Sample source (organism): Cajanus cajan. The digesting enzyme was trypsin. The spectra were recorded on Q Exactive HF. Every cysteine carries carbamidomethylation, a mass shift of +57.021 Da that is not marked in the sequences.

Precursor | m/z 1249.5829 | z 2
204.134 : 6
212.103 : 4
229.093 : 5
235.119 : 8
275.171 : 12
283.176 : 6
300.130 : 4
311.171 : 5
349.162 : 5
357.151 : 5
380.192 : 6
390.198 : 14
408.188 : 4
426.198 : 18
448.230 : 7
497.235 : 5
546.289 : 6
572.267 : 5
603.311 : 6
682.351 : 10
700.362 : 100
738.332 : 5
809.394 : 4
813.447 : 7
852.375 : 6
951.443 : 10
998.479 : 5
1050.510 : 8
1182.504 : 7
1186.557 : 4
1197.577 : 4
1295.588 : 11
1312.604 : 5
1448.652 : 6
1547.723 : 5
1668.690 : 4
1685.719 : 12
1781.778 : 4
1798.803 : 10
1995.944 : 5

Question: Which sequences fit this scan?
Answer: NNAGFPHNVVFDEDEIPGGVDAGK
Confidence in the match: confident, 99%

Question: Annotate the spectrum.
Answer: y2 = 204.134, y3 = 275.171, y4 = 390.198, y6 = 546.289, y7 = 603.311, y8 = 700.362, y9 = 813.447, y12 = 1186.557, y14 = 1448.652, y15 = 1547.723, b2 = 229.093, b3 = 300.130, b4 = 357.151, b7 = 738.332, b8 = 852.375, b9 = 951.443, b10 = 1050.510, b11 = 1197.577, b12 = 1312.604, b15 = 1685.719, b16 = 1798.803, y8-H2O = 682.351, b12-NH3 = 1295.588, b15-NH3 = 1668.690, b16-NH3 = 1781.778, internal PGG = 212.103, internal PH = 235.119, internal PGGV = 311.171, internal PHN = 349.162, internal PGGVD = 426.198, internal PHNV = 448.230, internal PGGVDA = 497.235

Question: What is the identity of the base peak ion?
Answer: m/z 700.362 represents y8, namely the last 8 residues (PGGVDAGK), charge 1+.

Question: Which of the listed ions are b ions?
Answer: b2, b3, b4, b7, b8, b9, b10, b11, b12, b15 and b16.